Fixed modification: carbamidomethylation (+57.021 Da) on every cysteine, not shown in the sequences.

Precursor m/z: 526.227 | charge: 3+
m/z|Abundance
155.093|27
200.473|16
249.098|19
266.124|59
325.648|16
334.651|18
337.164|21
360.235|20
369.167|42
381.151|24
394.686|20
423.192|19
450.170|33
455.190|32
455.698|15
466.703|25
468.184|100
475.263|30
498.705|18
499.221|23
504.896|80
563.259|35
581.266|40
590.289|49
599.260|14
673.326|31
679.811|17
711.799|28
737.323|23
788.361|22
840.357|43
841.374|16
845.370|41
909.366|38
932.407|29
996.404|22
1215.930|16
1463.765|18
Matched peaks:
360.24  y(3) +RGK
475.26  y(4) +D
590.29  y(5) +D
737.32  y(6) +M(ox)
369.17  y(6)^2+
909.37  y(8) +GD
455.19  y(8)^2+
996.40  y(9) +S
498.71  y(9)^2+
266.12  b(2) +HQ
381.15  b(3) +D
468.18  b(4) +S
581.27  b(5) +L
334.65  b(6)^2+ +S
673.33  y(6)-64
337.16  y(6)-64^2+
845.37  y(8)-64
423.19  y(8)-64^2+
932.41  y(9)-64
711.80  y(13)-17^2+
249.10  b(2)-17
450.17  b(4)-18
563.26  b(5)-18
325.65  b(6)-18^2+
504.90  parent-64^3+
Sequence: HQDSLSGDM(ox)DDRGK 99%
Modifications: oxidation on M9; Molecular formula: C60H97N21O27S; Theoretical neutral mass: 1575.6583 Da; Explained intensity: 76%; From protein: Uncharacterized protein (RvY_01314-1, A0A1D1UQM0); Location: 62-75; Organism: Ramazzottius varieornatus; Measured neutral mass: 1575.659 Da; Cleavage: one end was not made by the enzyme; Residues the ladder does not order: H1-Q2, G7-D8, R12-K14

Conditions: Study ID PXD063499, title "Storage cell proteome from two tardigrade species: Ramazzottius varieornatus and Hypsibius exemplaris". Species listed for the study: Ramazzottius varieornatus and Hypsibius exemplaris. Proteolysis: trypsin. Which instrument and fragmentation? Orbitrap Exploris 480 and HCD.